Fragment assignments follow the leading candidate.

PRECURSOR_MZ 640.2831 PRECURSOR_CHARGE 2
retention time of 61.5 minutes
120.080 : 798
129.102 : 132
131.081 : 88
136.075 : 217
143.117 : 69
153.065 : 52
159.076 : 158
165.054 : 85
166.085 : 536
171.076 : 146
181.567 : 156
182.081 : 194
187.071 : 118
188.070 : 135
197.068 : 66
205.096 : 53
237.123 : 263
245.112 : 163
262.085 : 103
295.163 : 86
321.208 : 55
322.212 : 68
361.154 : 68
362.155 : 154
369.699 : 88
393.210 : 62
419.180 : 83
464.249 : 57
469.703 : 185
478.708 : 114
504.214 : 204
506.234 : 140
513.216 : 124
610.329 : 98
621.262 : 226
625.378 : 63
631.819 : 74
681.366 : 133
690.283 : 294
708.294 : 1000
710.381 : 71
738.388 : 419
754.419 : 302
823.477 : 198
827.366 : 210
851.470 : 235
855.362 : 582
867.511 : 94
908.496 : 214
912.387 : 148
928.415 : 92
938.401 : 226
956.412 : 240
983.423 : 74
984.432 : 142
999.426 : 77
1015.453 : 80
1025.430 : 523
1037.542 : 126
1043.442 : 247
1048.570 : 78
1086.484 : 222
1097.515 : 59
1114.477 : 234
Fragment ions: y1 = 166.085, y2 = 237.123, b4 = 506.234, b5 = 621.262, b6 = 708.294, b7 = 855.362, b8 = 956.412, b8 2+ = 478.708, b9 = 1043.442, b10 = 1114.477, b6-H2O = 690.283, b7-H2O 2+ = 419.180, b8-H2O = 938.401, b8-H2O 2+ = 469.703, b9-H2O = 1025.430, b9-H2O 2+ = 513.216, a7 = 827.366, a8 = 928.415, a9 = 1015.453, a10 = 1086.484, int(SA-CO) = 131.081, int(SA) = 159.076, int(AD) = 187.071, Imm-F = 120.080, Imm-Y = 136.075
Putative IDs: {"RYADDSFTSAF": "99%"}
Elemental formula: C57H78N14O20; Bonds covered: 7 of 10; Protein: Ras-related protein Rab-3C (RAB3C, Q96E17); Organism: Homo sapiens; Measured neutral mass: 1278.552 Da

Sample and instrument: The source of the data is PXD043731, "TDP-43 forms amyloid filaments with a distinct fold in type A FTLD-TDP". Taxonomy: Homo sapiens. The peptides come from proteins digested with chymotrypsin. Instrument and fragmentation method: Orbitrap Eclipse, HCD.